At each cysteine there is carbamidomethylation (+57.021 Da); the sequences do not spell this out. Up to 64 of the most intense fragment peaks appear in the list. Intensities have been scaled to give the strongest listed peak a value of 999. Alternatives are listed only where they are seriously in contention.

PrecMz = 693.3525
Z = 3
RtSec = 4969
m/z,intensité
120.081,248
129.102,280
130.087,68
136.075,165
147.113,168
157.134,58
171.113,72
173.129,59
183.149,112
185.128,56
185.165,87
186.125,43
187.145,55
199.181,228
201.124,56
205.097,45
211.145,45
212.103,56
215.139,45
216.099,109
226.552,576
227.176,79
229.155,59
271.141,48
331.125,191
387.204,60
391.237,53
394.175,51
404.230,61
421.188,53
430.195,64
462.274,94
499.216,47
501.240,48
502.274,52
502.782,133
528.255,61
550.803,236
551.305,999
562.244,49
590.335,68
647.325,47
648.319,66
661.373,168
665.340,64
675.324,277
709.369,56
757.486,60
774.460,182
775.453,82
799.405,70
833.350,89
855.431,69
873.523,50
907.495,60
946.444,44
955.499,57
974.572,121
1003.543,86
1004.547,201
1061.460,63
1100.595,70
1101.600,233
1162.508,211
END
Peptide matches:
  TNDVAGDGTTTATVLAQAMIK	firm
Mods: none | Monoisotopic mass: 2077.0361 Da | Precursor mass error: -0.2 ppm | Intensity explained: 21% | Bond coverage: 11 of 20 | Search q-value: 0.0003 | Protein: Chaperonin GroEL (groEL, H9U9J6) | Location: 80-100 | Species: Fervidobacterium pennivorans | Stretches of unproven order: T1-N2, A5-A12, M19-I20
Identified fragments: 147.113 -> y1, 391.237 -> y3, 462.274 -> y4, 590.335 -> y5, 661.373 -> y6, 774.460 -> y7, 873.523 -> y8, 974.572 -> y9, 216.099 -> b2, 331.125 -> b3, 430.195 -> b4, 129.102 -> y1-H2O, 130.087 -> y1-NH3

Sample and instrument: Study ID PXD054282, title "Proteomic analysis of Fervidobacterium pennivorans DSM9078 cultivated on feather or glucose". Sample source (organism): Fervidobacterium pennivorans DSM 9078. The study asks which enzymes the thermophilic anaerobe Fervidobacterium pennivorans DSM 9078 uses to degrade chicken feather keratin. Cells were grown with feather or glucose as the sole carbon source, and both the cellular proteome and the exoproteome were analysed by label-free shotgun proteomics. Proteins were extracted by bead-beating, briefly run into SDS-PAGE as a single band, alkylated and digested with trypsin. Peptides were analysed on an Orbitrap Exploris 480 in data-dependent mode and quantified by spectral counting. Recorded for this sample: strain: DSM 9078; genome: CP003260. Digested with trypsin. Which instrument? Orbitrap Exploris 480.